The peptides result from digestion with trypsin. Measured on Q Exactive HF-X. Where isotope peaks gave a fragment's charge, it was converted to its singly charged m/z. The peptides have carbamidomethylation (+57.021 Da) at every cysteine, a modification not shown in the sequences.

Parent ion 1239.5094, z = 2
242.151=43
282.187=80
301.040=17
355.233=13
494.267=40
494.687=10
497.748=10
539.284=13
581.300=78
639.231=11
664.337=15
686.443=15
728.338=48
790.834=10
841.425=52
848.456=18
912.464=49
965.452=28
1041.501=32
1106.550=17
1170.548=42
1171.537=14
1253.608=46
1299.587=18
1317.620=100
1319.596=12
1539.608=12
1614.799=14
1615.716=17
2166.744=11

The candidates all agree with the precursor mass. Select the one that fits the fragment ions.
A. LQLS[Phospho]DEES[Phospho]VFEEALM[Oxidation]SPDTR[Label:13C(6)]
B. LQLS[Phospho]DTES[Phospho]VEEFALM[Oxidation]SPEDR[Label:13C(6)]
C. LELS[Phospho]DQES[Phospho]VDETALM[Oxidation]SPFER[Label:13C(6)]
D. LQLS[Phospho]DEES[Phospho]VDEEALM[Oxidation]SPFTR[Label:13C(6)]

A
b and y ions with a match: 11 for A, 2 for B, 1 for C and 4 for D.

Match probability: 99%
Matched peaks: 1317.620 = y11, 282.187 = y2, 581.300 = y5, 841.425 = y7, 912.464 = y8, 728.338 = y6, 1253.608 = y11-CH4SO, 242.151 = b2, 1170.548 = y10, 494.267 = y4, 1041.501 = y9, 1299.587 = y11-H2O, 848.456 = y8-CH4SO, 1106.550 = y10-CH4SO, 664.337 = y6-CH4SO, 355.233 = b3, 539.284 = b5-H3PO4, 1539.608 = b13-H3PO4